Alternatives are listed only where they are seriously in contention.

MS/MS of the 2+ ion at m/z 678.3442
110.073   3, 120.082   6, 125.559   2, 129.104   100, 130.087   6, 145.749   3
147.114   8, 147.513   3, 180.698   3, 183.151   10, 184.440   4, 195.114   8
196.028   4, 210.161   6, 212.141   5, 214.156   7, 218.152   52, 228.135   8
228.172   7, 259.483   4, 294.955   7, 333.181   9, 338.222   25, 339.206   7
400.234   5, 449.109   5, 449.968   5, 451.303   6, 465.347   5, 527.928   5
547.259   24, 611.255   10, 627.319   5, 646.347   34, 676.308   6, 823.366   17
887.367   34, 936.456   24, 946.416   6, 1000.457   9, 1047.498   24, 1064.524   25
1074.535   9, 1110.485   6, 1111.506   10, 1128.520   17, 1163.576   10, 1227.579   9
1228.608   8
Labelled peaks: 120.082 [imm F], 129.104 [y1-H2O], 130.087 [y1-NH3], 147.114 [y1], 210.161 [b2-H2O], 218.152 [y2], 228.172 [b2], 333.181 [y3], 338.222 [b3-H2O], 339.206 [b3-NH3], 451.303 [b4-H2O], 547.259 [y5-CH4SO], 611.255 [y5], 646.347 [precursor-CH4SO²⁺], 823.366 [y7-CH4SO], 887.367 [y7], 936.456 [y8-CH4SO], 1000.457 [y8], 1074.535 [b9-CH4SO], 1110.485 [y9-H2O], 1111.506 [y9-NH3], 1128.520 [y9], 1227.579 [y10]
Sequence: KVQIFEMM(+15.99)DAK (about even) / KVQIFEM(+15.99)MDAK (about even)
The peaks do not settle the modification site.
From protein: Serine/threonine-protein kinase Nek6 (NEK6, Q9HC98); Position in protein: 75-85; Organism: Homo sapiens

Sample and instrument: Sampled organism(s): Homo sapiens. Proteins were digested with trypsin. For these spectra the fragmentation method was HCD.